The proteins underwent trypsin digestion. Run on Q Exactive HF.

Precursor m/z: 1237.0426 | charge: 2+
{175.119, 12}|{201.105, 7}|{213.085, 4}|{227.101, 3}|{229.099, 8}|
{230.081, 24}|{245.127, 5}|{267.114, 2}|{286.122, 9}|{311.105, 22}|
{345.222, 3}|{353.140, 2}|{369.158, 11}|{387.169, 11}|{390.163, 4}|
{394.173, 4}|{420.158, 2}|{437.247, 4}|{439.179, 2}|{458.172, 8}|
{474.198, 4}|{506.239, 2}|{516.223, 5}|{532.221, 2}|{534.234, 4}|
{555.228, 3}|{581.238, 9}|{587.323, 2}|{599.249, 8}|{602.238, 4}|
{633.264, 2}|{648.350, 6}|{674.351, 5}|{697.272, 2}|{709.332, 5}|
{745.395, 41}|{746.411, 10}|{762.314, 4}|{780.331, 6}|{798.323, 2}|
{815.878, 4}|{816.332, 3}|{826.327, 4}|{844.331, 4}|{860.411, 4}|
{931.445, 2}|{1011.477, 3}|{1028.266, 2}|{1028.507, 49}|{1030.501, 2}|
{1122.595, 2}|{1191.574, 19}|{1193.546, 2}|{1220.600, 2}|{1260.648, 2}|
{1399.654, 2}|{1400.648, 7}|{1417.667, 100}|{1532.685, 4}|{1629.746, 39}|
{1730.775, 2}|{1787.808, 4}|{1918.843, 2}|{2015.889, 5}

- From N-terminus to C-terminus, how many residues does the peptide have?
  The peptide has 22 residues.

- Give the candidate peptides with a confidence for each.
  YM[+15.9949]FPMGTPDPEYPADASQNGIR (99%)

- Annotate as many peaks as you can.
  y1 = 175.119; PM-CO internal = 201.105; PD internal = 213.085; PE internal = 227.101; PM internal = 229.099; FP internal = 245.127; PMG internal = 286.122; b2 = 311.105; y3 = 345.222; PMGT internal = 387.169; PEY internal = 390.163; b3-CH4SO = 394.173; PDPE internal = 439.179; b3 = 458.172; b4 = 555.228; y5 = 587.323; PMGTPD internal = 599.249; PDPEY internal = 602.238; y6 = 674.351; y13²⁺ = 709.332; y7 = 745.395; b7-CH4SO = 780.331; a7 = 816.332; b7-H2O = 826.327; b7 = 844.331; y8 = 860.411; y9 = 931.445; y10-NH3 = 1011.477; y10 = 1028.507; y11 = 1191.574; y13-H2O = 1399.654; y13-NH3 = 1400.648; y13 = 1417.667; y14 = 1532.685; y15 = 1629.746; y16 = 1730.775; y17 = 1787.808; y18 = 1918.843; y19 = 2015.889